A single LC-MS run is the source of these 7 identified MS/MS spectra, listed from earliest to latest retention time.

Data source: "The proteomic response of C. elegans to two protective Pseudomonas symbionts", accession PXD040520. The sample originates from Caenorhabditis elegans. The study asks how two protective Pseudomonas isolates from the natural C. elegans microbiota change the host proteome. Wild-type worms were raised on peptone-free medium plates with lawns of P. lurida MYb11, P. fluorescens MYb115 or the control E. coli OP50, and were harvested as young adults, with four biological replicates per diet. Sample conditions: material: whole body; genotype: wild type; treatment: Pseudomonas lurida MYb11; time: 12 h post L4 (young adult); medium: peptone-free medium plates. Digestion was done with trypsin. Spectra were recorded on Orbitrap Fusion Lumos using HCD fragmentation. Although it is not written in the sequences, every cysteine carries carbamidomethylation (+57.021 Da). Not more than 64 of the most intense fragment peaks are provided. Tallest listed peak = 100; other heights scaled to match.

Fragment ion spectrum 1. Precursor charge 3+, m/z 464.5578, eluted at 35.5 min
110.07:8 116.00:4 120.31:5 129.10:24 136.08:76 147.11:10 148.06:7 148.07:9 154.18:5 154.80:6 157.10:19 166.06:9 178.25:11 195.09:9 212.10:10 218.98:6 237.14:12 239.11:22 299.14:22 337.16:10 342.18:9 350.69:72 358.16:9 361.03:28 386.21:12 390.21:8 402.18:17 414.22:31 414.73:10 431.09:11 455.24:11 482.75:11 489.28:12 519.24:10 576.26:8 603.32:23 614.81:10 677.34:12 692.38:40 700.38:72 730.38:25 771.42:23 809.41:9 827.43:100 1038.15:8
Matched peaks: 147.11 -> y1 +K, 730.38 -> y7, 827.43 -> y8 +P, 414.22 -> y8++, 482.75 -> y9++ +H, 614.81 -> y11++ +YT, 129.10 -> y1-H2O, 809.41 -> y8-H2O, 299.14 -> a2, 402.18 -> int(YTH), 110.07 -> immonium H, 136.08 -> immonium Y
ID: YYTHPPEQGTAK
Match confidence: 0.90
Calculated mass: 1390.6517 Da; Bond coverage: 5 of 11

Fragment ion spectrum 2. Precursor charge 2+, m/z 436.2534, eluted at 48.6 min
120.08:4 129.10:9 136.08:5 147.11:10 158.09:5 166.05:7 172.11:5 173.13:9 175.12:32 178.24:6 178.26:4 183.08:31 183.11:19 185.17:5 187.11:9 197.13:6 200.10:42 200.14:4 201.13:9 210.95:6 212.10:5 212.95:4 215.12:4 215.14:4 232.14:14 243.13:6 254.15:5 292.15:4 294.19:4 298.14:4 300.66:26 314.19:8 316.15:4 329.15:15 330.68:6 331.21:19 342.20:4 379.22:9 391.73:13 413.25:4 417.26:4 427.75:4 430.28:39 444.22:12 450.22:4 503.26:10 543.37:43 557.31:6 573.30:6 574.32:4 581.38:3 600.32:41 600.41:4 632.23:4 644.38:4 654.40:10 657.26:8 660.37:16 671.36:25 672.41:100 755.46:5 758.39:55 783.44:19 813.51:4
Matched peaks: 175.12 -> y1 +R, 232.14 -> y2 +G, 331.21 -> y3 +V, 430.28 -> y4 +V, 543.37 -> y5 +I, 672.41 -> y6 +E, 200.10 -> b2 +AQ, 329.15 -> b3 +E, 158.09 -> y1-NH3, 215.12 -> y2-NH3, 314.19 -> y3-NH3, 413.25 -> y4-NH3, 654.40 -> y6-H2O, 783.44 -> y7-NH3, 391.73 -> y7-H2O++, 183.08 -> b2-NH3, 172.11 -> a2, 427.75 -> prec-NH3++, 215.14 -> int(EI-CO), 243.13 -> int(EI), 342.20 -> int(EIV)
ID: AQEIVVGR
Match confidence: 0.99
Calculated mass: 870.4923 Da; Bond coverage: 6 of 7

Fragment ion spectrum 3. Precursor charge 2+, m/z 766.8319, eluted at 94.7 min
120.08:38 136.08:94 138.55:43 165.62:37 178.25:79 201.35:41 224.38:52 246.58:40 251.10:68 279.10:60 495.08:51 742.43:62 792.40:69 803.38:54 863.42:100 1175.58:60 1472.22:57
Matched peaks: 792.40 -> y6, 863.42 -> y7 +A, 279.10 -> b2 +YD, 251.10 -> a2, 120.08 -> immonium F, 136.08 -> immonium Y
ID: YDFDEAQEM[Oxidation]LQK
Match confidence: 0.90
Calculated mass: 1531.6501 Da; Bond coverage: 3 of 11

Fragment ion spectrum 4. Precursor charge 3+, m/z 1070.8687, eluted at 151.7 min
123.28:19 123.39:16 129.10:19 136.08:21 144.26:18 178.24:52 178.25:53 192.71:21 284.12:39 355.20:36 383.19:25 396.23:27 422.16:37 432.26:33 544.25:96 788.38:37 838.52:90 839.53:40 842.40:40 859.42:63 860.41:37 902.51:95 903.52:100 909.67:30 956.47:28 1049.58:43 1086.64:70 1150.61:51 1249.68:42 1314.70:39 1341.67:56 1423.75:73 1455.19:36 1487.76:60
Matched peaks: 432.26 -> y4, 902.51 -> y8, 1049.58 -> y9 +F, 1487.76 -> y13, 544.25 -> b5, 788.38 -> b7 +PF, 859.42 -> b8 +A, 956.47 -> b9 +P, 1341.67 -> b13, 838.52 -> y8-CH4SO, 1086.64 -> y10-CH4SO, 1423.75 -> y13-CH4SO, 284.12 -> int(PEG), 383.19 -> int(PEGV), 396.23 -> int(PLGQ), 136.08 -> immonium Y, 903.52 -> y8 M+1
ID: ASFHTPFAPLGQSPEGVSSYTFPLIM[Oxidation]GSLR
Match confidence: 0.90
Calculated mass: 3209.5856 Da; Bond coverage: 9 of 29

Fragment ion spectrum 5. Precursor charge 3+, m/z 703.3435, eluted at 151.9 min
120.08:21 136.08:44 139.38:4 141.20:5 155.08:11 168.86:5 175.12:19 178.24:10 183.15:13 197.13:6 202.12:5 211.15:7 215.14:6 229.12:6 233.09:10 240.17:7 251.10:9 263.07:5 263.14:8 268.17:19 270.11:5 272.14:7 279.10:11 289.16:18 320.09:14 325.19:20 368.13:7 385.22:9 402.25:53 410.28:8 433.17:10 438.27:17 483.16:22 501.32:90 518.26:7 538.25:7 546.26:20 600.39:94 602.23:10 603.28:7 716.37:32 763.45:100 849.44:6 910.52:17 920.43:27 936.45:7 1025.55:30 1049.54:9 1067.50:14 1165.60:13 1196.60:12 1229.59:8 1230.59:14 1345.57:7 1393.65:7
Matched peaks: 175.12 -> y1 +R, 289.16 -> y2 +N, 402.25 -> y3 +L, 501.32 -> y4 +V, 600.39 -> y5 +V, 763.45 -> y6 +Y, 910.52 -> y7 +F, 1025.55 -> y8 +D, 279.10 -> b2 +YD, 433.17 -> b4 +PG, 546.26 -> b5 +I, 603.28 -> b6 +G, 716.37 -> b7 +I, 936.45 -> b9 +YG, 1345.57 -> b12 +M[Oxidation]DF, 272.14 -> y2-NH3, 385.22 -> y3-NH3, 1165.60 -> y10-CH4SO, 251.10 -> a2, 518.26 -> a5, 155.08 -> int(PG), 263.07 -> int(M[Oxidation]D), 263.14 -> int(YV), 268.17 -> int(PGI), 270.11 -> int(DPG), 320.09 -> int(GM[Oxidation]D), 325.19 -> int(PGIG), 368.13 -> int(YGM[Oxidation]), 438.27 -> int(PGIGI), 483.16 -> int(YGM[Oxidation]D), 120.08 -> immonium F, 136.08 -> immonium Y
ID: YDPGIGIYGM[Oxidation]DFYVVLNR
Match confidence: 0.99
Calculated mass: 2107.0085 Da; Bond coverage: 14 of 17

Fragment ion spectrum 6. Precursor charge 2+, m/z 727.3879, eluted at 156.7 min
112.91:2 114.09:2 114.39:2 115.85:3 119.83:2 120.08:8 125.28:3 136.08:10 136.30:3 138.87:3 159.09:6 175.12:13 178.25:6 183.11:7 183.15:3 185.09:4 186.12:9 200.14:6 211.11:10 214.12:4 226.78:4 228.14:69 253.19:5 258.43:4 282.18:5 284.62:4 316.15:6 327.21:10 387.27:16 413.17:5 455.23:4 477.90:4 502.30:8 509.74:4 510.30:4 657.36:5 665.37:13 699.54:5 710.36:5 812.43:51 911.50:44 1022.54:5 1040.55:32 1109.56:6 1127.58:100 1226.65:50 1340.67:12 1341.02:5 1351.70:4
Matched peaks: 175.12 -> y1 +R, 387.27 -> y3 +LV, 502.30 -> y4 +D, 665.37 -> y5 +Y, 812.43 -> y6 +F, 911.50 -> y7 +V, 1040.55 -> y8 +E, 1127.58 -> y9 +S, 1226.65 -> y10 +V, 228.14 -> b2 +IN, 327.21 -> b3 +V, 1022.54 -> y8-H2O, 1109.56 -> y9-H2O, 211.11 -> b2-NH3, 200.14 -> a2, 186.12 -> int(NV-CO), 214.12 -> int(NV), 316.15 -> int(VSE), 120.08 -> immonium F, 136.08 -> immonium Y
ID: INVSEVFYDLVR
Match confidence: 0.99
Calculated mass: 1452.7613 Da; Bond coverage: 9 of 11

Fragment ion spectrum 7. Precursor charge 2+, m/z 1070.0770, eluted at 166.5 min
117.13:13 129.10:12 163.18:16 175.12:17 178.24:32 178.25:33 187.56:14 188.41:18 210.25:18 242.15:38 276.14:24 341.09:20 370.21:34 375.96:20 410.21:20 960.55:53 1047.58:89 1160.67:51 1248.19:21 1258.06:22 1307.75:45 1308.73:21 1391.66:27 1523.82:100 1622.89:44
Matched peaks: 175.12 -> y1 +R, 960.55 -> y8, 1047.58 -> y9 +S, 1160.67 -> y10 +L, 1307.75 -> y11 +F, 1523.82 -> y13 +SE, 1622.89 -> y14 +V, 242.15 -> b2 +LQ, 370.21 -> b3 +Q, 1391.66 -> b12
ID: LQQFVSEFLSPDTVFILR
Match confidence: 0.99
Calculated mass: 2138.1412 Da; Bond coverage: 10 of 17